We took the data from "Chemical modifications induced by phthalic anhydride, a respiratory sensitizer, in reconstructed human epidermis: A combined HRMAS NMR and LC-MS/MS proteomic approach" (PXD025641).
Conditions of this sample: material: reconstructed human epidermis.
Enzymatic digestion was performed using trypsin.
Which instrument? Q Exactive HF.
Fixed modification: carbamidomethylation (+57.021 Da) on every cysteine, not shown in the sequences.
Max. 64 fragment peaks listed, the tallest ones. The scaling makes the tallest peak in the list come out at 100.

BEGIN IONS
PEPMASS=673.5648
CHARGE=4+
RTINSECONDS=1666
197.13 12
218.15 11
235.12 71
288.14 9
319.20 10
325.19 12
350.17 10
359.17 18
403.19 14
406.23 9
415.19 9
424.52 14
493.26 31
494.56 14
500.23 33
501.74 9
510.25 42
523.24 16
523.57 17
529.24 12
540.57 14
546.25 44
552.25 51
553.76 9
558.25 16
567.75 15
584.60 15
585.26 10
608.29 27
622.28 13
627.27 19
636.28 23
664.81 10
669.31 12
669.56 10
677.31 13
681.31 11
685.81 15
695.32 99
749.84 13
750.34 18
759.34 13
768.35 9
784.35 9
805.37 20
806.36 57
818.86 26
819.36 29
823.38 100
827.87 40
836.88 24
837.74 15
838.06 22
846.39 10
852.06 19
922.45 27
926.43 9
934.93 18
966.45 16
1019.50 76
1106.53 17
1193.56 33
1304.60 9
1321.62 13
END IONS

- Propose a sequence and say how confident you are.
  HPGSSHR(cit)DTASHVQSSPVQSDSSTAK
Probability: 85%

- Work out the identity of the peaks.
  - 197.13: int(PV)
- 218.15: y2
- 235.12: b2
- 319.20: y3
- 325.19: int(PVQ)
- 403.19: y8-H2O++
- 406.23: y4
- 424.52: b12+++
- 493.26: y5
- 500.23: b14+++
- 501.74: y10-NH3++
- 510.25: y10++
- 529.24: b15+++
- 558.25: b16+++
- 567.75: b11++
- 608.29: y6
- 627.27: b12-H2O++
- 636.28: b12++
- 669.31: precursor-NH3++++
- 669.56: precursor-NH3++++ 13C
- 677.31: y7-H2O
- 685.81: b13++
- 695.32: y7
- 749.84: b14++
- 750.34: b14++ 13C
- 784.35: b15-H2O++
- 805.37: y8-H2O
- 806.36: y8-NH3
- 823.38: y8
- 827.87: b16-H2O++
- 836.88: b16++
- 852.06: y25+++
- 922.45: y9
- 926.43: b18-NH3++
- 934.93: b18++
- 966.45: y19++
- 1019.50: y10
- 1106.53: y11
- 1193.56: y12
- 1304.60: y13-NH3
- 1321.62: y13

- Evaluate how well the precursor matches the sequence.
  Calculation gives m/z 673.5643, hence an error of +0.8 ppm.